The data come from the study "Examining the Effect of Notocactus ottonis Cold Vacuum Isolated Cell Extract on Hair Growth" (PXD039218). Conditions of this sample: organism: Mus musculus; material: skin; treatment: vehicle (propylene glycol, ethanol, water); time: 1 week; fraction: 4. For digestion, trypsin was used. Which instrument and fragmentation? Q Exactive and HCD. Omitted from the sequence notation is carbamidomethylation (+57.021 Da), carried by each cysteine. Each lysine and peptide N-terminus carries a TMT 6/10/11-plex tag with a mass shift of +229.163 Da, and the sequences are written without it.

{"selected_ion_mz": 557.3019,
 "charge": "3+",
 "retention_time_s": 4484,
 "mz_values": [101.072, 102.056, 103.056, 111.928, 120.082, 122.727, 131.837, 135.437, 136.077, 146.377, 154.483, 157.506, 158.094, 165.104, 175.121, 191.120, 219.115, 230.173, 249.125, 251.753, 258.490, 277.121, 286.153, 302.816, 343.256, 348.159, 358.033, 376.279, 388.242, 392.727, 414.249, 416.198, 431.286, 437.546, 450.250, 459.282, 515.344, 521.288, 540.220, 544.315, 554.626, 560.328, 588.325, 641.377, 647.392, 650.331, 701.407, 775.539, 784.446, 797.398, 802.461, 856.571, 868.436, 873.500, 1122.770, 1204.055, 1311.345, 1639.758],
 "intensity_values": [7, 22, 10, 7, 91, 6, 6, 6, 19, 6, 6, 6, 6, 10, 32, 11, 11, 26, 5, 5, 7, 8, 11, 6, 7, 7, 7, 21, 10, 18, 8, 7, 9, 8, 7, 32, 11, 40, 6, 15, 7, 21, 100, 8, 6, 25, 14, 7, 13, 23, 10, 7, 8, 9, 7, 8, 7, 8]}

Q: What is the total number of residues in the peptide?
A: A total of 13 residues.

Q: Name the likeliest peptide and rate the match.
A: TGAELTAFEAFQR (prob. 0.99)

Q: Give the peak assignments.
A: immonium Q at 101.07; immonium E at 102.06; immonium F at 120.08; y1-NH3 at 158.09; y1 at 175.12; int. AF-CO at 191.12; int. AF at 219.12; tag ion at 230.17; int. FE-CO at 249.13; int. FE at 277.12; y2-NH3 at 286.15; int. AFE at 348.16; b2 at 388.24; a3 at 431.29; y3 at 450.25; b3 at 459.28; y4 at 521.29; a4 at 560.33; b4 at 588.33; y5 at 650.33; b5 at 701.41; b6-H2O at 784.45; y6 at 797.40; b6 at 802.46; y7 at 868.44; b7 at 873.50

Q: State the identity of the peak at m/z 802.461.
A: m/z 802.461 corresponds to b6, i.e. the first 6 residues (TGAELT), charge 1+.

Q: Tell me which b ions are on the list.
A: b2, b3, b4, b5, b6 and b7.

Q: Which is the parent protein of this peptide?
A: Isoform 5 of Dystonin (Dst, Q91ZU6-5, Mus musculus), residues 2335 to 2347.